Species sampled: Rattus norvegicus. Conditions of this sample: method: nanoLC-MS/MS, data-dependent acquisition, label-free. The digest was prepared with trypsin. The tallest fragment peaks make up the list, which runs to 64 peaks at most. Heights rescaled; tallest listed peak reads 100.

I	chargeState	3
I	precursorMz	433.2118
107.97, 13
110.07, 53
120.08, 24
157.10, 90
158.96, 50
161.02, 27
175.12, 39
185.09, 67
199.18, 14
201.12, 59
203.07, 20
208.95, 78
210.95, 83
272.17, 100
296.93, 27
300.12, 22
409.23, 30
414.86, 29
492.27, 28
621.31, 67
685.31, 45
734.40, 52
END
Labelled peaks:
175.12 → y1 +R
272.17 → y2 +P
409.23 → y3 +H
685.31 → y5 +EM(ox)
185.09 → b2 +SP
492.27 → y4-CH4SO
621.31 → y5-CH4SO
734.40 → y6-CH4SO
157.10 → a2
203.07 → int. SD
300.12 → int. PSD
110.07 → Imm-H
Leading candidate: SPSDILEM(ox)HPR (prob. 99%)
Monoisotopic mass: 1296.6132 Da | Mass error: +0.3 ppm | Share of listed intensity explained: 60% | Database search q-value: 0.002 | Neutral mass: 1296.614 Da | Order taken from the database: S1-P2, S3-L6, E7-M8